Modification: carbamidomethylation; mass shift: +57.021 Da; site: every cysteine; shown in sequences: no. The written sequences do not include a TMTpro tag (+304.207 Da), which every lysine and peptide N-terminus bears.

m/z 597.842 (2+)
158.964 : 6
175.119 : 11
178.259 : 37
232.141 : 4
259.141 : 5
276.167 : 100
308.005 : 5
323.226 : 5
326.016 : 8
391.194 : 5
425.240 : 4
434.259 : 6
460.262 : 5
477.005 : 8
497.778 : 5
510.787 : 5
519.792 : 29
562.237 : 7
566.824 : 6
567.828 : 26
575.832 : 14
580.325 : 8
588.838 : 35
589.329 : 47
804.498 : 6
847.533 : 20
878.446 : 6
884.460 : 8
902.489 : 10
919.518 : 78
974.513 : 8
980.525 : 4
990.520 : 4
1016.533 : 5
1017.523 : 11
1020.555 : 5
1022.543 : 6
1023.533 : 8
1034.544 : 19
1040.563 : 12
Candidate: ETIRDTR
Probability: 75%
Fragment annotation: y1 = 175.119, y2-NH3 = 259.141, y2 = 276.167, y3 = 391.194, b1 = 434.259, b5(2+) = 460.262, b6(2+) = 510.787, p-H2O(2+) = 588.838, p-NH3(2+) = 589.329, b4 = 804.498, b5-NH3 = 902.489, b5 = 919.518

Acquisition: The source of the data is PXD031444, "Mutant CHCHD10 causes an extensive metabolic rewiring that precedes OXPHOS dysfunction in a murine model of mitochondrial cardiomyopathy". Sample source (organism): Mus musculus. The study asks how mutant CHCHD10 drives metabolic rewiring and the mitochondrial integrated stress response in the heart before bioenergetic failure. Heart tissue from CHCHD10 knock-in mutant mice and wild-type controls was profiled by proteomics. Sample conditions: material: heart. Digestion: trypsin. Fragmentation by HCD; spectra measured on Orbitrap Fusion Lumos.